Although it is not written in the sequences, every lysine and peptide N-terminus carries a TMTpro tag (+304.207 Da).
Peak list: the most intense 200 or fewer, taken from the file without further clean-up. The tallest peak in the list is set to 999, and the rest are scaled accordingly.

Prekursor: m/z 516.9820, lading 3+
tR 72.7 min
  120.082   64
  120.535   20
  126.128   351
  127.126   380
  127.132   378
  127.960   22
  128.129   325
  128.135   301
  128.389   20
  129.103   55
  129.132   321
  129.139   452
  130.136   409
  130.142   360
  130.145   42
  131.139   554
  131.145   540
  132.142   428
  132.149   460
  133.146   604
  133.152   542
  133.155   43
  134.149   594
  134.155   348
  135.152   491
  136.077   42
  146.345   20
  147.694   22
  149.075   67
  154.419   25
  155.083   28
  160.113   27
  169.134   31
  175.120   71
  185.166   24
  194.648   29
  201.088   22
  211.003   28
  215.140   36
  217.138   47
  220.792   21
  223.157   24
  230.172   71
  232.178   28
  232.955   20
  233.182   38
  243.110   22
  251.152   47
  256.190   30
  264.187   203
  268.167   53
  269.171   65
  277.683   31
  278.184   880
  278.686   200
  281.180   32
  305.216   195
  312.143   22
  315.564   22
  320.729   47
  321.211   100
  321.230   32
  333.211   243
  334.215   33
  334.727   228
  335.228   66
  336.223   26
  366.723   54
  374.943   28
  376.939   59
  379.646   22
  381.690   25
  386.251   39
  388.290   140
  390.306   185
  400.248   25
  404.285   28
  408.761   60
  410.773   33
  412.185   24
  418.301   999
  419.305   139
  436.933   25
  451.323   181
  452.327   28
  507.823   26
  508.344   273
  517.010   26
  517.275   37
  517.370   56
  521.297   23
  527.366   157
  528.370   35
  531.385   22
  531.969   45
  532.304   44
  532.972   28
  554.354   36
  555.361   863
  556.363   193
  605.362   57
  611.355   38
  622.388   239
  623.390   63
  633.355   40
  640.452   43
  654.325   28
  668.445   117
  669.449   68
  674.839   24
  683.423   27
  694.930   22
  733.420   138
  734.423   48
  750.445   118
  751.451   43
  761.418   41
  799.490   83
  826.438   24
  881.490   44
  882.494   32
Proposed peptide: IHLMQNGK (99%)
Formula: C56[13C]14H119N15[15N]4O17S
Calculated mass: 1547.9103 Da
Bonds covered: 7 of 7
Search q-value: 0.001
Observed mass: 1547.924 Da
Order taken from the database: none
Assignments:
reporter ion 126.128
reporter ion 127.126
reporter ion 127.132
reporter ion 128.129
reporter ion 128.135
reporter ion 129.132
reporter ion 129.139
reporter ion 130.136
reporter ion 130.142
reporter ion 130.145
reporter ion 131.139
reporter ion 131.145
reporter ion 132.142
reporter ion 132.149
reporter ion 133.146
reporter ion 133.152
reporter ion 133.155
reporter ion 134.149
reporter ion 134.155
reporter ion 135.152
internal HL-CO 223.157
internal QN 243.110
internal HL 251.152
b2++ 278.184
b2++ 13C 278.686
tag ion 305.216
b3++ 334.727
b3++ 13C 335.228
a1 390.306
b4++ 400.248
b1 418.301
b1 13C 419.305
y1 451.323
y1 13C 452.327
y2 508.344
b6++ 521.297
a2 527.366
a2 13C 528.370
b2 555.361
b2 13C 556.363
y3-NH3 605.362
y3 622.388
y3 13C 623.390
a3 640.452
b3 668.445
b3 13C 669.449
y4-NH3 733.420
y4-NH3 13C 734.423
y4 750.445
y4 13C 751.451
b4 799.490
y5 881.490
y5 13C 882.494

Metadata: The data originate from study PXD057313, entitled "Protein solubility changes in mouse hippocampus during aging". The sample originates from Mus musculus. Conditions of this sample: run type: fraction series; material: hippocampus; fraction: 20. Peptides were produced with trypsin as the protease. These are HCD spectra acquired on Orbitrap Exploris 480.